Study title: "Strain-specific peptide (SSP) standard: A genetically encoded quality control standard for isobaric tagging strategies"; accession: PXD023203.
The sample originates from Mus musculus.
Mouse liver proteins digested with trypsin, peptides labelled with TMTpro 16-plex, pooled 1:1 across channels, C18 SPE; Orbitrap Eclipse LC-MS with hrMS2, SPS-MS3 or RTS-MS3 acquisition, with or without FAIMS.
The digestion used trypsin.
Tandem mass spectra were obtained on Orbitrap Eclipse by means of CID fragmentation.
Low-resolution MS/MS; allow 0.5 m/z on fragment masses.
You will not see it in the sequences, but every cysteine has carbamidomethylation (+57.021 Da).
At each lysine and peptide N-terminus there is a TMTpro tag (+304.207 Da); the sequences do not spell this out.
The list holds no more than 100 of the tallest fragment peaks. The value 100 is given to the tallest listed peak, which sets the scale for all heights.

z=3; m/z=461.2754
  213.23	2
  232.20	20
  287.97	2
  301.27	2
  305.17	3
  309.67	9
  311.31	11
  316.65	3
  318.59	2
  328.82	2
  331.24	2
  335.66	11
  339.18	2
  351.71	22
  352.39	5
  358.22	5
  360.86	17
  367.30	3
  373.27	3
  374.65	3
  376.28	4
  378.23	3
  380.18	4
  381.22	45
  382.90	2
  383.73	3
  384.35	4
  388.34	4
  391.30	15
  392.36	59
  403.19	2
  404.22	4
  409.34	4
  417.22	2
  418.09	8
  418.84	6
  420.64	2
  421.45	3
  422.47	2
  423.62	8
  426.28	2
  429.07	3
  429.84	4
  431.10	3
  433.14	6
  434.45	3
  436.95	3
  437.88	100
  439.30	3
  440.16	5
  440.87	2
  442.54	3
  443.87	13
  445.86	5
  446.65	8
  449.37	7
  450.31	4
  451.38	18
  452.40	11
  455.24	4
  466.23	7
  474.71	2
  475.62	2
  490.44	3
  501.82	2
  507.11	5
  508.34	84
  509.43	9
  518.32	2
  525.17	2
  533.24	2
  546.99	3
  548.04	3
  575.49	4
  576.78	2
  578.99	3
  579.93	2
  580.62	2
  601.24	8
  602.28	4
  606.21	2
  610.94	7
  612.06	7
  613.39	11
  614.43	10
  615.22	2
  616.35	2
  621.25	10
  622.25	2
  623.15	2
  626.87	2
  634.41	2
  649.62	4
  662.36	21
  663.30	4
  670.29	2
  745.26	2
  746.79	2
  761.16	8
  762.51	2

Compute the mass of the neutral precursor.
A neutral mass of 1380.804 Da follows from (m/z − 1.00728) × 3.

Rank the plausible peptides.
APQCLGK, probability 90% or AMNVNPK, probability 10%
More than one sequence is compatible with the scan.

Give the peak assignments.
437.88 -> b5++, 508.34 -> y2, 381.22 -> b4++, 451.38 -> y1, 391.30 -> y4++, 311.31 -> y3++, 621.25 -> y3, 509.43 -> y2 isotope, 601.24 -> b3, 602.28 -> b3 isotope, 622.25 -> y3 isotope